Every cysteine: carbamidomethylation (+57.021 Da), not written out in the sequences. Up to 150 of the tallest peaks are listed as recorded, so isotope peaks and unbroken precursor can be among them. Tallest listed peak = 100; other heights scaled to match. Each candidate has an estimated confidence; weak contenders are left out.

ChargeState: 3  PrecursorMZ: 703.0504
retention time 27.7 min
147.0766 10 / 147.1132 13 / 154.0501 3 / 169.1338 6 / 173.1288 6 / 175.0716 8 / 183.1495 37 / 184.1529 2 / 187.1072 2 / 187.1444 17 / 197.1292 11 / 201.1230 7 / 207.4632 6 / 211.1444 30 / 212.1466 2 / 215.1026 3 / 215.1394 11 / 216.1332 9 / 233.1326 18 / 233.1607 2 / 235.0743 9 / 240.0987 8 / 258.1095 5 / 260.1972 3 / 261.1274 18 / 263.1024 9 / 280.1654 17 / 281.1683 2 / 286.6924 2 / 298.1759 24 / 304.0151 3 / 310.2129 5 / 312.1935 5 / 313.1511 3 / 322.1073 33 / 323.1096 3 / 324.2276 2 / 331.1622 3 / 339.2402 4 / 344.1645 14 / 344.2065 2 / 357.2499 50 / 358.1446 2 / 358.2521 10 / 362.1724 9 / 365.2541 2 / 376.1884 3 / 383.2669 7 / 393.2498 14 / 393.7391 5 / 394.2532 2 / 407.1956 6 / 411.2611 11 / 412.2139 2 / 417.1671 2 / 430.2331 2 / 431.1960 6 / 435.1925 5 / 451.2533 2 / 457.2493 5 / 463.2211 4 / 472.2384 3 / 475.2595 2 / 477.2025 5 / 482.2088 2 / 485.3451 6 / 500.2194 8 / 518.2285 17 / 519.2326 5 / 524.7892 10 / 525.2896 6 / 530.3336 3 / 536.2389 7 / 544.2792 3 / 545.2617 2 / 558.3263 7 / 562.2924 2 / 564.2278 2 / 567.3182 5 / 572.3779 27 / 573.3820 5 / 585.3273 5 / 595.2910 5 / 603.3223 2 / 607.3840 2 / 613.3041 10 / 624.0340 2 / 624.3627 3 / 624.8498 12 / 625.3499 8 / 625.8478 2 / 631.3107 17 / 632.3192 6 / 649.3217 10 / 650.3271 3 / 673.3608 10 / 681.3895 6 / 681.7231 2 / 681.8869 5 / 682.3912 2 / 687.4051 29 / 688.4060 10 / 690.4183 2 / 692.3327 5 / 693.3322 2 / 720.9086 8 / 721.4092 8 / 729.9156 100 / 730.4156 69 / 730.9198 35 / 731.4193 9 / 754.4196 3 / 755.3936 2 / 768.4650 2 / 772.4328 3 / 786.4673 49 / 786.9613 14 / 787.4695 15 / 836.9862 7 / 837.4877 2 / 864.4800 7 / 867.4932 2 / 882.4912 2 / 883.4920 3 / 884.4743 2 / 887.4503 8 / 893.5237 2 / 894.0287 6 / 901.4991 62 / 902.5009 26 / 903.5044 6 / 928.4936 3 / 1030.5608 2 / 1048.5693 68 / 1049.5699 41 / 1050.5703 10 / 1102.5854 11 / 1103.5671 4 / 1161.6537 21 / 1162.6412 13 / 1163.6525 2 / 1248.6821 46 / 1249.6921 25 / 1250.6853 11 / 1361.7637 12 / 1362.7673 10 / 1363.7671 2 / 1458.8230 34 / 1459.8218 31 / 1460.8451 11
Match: SSM(+15.99)LTLPLSLFDVDSKPLK
Chance of being right: 0.99
Alternative assignments: none
Theoretical neutral mass: 2106.1282 Da; Precursor mass error: +0.5 ppm; Share of listed intensity explained: 86%; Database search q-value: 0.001; Protein match: Ubl carboxyl-terminal hydrolase 18 (USP18, Q9UMW8); Observed mass: 2106.129 Da; Specificity: one end was not made by the enzyme; Order not fixed by the main ion series: none
Labelled peaks: 147.0766: a(2), 147.1132: y(1), 173.1288: int(LS-CO), 175.0716: b(2), 183.1495: int(LP-CO), 184.1529: int(LP-CO) iso1, 187.1072: int(DV-CO), 187.1444: int(LT-CO), 197.1292: int(LT-H2O), 201.1230: int(LS), 211.1444: int(LP), 212.1466: int(LP) iso1, 215.1026: int(DV), 215.1394: int(LT), 216.1332: int(SK), 233.1326: int(M(+15.99)L-CO), 235.0743: int(SM(+15.99)), 258.1095: b(3)-CH4SO, 260.1972: y(2), 261.1274: int(M(+15.99)L), 263.1024: int(FD), 280.1654: int(PLS-H2O), 281.1683: int(PLS-H2O) iso1, 286.6924: y(5)++, 298.1759: int(PLS), 312.1935: int(TLP), 313.1511: int(DSK-H2O), 322.1073: b(3), 323.1096: b(3) iso1, 324.2276: int(LPL), 331.1622: int(DSK), 339.2402: y(3)-H2O, 344.1645: int(M(+15.99)LT-H2O), 344.2065: y(6)++, 357.2499: y(3), 358.2521: y(3) iso1, 362.1724: int(M(+15.99)LT), 376.1884: int(LFD), 393.7391: y(7)++, 407.1956: a(4), 411.2611: int(LPLS), 430.2331: int(VDSK), 435.1925: b(4), 451.2533: y(8)++, 463.2211: int(SLFD), 472.2384: b(5)-CH4SO, 475.2595: int(M(+15.99)LTL), 477.2025: int(FDVD), 485.3451: y(4), 518.2285: b(5)-H2O, 519.2326: b(5)-H2O iso1, 524.7892: y(9)++, 525.2896: y(9)++ iso1, 536.2389: b(5), 558.3263: int(PLSLF), 572.3779: y(5), 573.3820: y(5) iso1, 585.3273: b(6)-CH4SO, 624.8498: y(11)++, 625.3499: y(11)++ iso1, 625.8478: y(11)++ iso2, 631.3107: b(6)-H2O, 632.3192: b(6)-H2O iso1, 649.3217: b(6), 650.3271: b(6) iso1, 673.3608: int(PLSLFD), 681.3895: y(12)++, 681.7231: precursor-CH4SO+++, 681.8869: y(12)++ iso1, 682.3912: y(12)++ iso2, 687.4051: y(6), 688.4060: y(6) iso1, 720.9086: y(13)-H2O++, 721.4092: y(13)-H2O++ iso1, 729.9156: y(13)++, 730.4156: y(13)++ iso1, 730.9198: y(13)++ iso2, 731.4193: y(13)++ iso3, 768.4650: y(7)-H2O, 786.4673: y(7), 787.4695: y(7) iso1, 836.9862: y(15)++, 837.4877: y(15)++ iso1, 882.4912: b(9)-CH4SO, 883.4920: y(8)-H2O, 884.4743: y(8)-NH3, 893.5237: y(16)++, 901.4991: y(8), 902.5009: y(8) iso1, 903.5044: y(8) iso2, 1030.5608: y(9)-H2O, 1048.5693: y(9), 1049.5699: y(9) iso1, 1050.5703: y(9) iso2, 1161.6537: y(10), 1248.6821: y(11), 1249.6921: y(11) iso1, 1250.6853: y(11) iso2, 1361.7637: y(12), 1362.7673: y(12) iso1, 1363.7671: y(12) iso2, 1458.8230: y(13), 1459.8218: y(13) iso1

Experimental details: This sample is of Homo sapiens origin. Conditions of this sample: strain: HEK293T; material: cells (immunoprecipitate gel band); extract: anti-FLAG immunoprecipitation. Proteolysis: trypsin. Acquisition details: instrument Q Exactive HF, fragmentation HCD.